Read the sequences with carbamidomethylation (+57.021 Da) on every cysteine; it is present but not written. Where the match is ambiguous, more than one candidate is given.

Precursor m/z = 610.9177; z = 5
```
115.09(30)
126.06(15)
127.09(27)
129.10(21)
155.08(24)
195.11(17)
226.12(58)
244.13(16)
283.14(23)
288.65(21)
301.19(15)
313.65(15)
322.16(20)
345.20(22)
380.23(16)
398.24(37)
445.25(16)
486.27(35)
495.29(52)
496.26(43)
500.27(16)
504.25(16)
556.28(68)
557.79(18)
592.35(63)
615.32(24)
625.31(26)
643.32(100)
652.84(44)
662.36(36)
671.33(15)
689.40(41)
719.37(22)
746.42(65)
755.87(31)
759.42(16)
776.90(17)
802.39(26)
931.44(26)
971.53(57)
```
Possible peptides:
#1 SRSPQSPPGKPQGPPPQGGNQPQGPPPPPGK	very likely, 90%
Residues whose order the peaks leave open: S1-Q5, P7-G13, P16-Q21, P22-Q23, P29-K31
Fragment assignments:
* 301.19 = y3
* 398.24 = y4
* 495.29 = y5
* 592.35 = y6
* 689.40 = y7
* 345.20 = y7^2
* 746.42 = y8
* 971.53 = y10
* 486.27 = y10^2
* 776.90 = y16^2
* 556.28 = b5
* 643.32 = b6
* 322.16 = b6^2
* 652.84 = b13^2
* 129.10 = y1-H2O
* 625.31 = b6-H2O
* 313.65 = b6-NH3^2
* 615.32 = b12-H2O^2
* 127.09 = PG-CO internal
* 155.08 = PG internal
* 195.11 = PP internal
* 226.12 = PQ internal
* 283.14 = PQG internal

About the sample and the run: The origin of the sample is Homo sapiens. Sample details: material: stimulated saliva; extract: LysC and trypsin digest; method: nano-LC C18 reversed phase, Q Exactive HF, top12 DDA HCD. Cleavage enzyme: trypsin. Precursor fragmentation: HCD.